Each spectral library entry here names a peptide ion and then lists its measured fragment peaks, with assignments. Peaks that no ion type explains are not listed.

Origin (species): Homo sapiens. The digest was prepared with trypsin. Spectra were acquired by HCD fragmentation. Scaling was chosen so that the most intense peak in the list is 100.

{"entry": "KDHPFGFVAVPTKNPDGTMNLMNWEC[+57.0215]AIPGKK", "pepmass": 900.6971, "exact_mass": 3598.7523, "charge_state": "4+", "productMz": [253.094, 283.177, 327.202, 332.230, 363.179, 381.190, 411.273, 429.284, 464.741, 465.241, 500.259, 542.370, 549.789, 619.328, 625.299, 756.386, 769.905, 773.437, 780.883, 811.399, 829.396, 875.943, 902.472, 928.472, 954.989, 999.503, 1070.581, 1077.526, 1078.023, 1078.526, 1080.552, 1088.549, 1098.579, 1202.608, 1333.650], "ab": [4, 23, 8, 9, 5, 14, 4, 100, 4, 4, 13, 5, 5, 4, 13, 3, 4, 13, 4, 8, 9, 4, 17, 10, 4, 27, 3, 5, 10, 16, 4, 17, 50, 15, 5], "ion": ["internal DH", "internal PGK", "internal PTK", "y3", "b3-H2O", "b3", "y4-H2O", "y4", "b8(2+)", "b8(2+)+i", "b9(2+)", "y5", "b10(2+)", "internal PFGFVA", "b5", "b21(3+)", "b14(2+)", "y7", "y13(2+)", "b7-H2O", "b7", "b16(2+)", "y8", "b8", "b18(2+)", "b9", "a10", "b20(2+)", "b20(2+)+i", "b20(2+)+2i", "b10-H2O", "y9", "b10", "y10", "y11"]}
Confidence: 0.99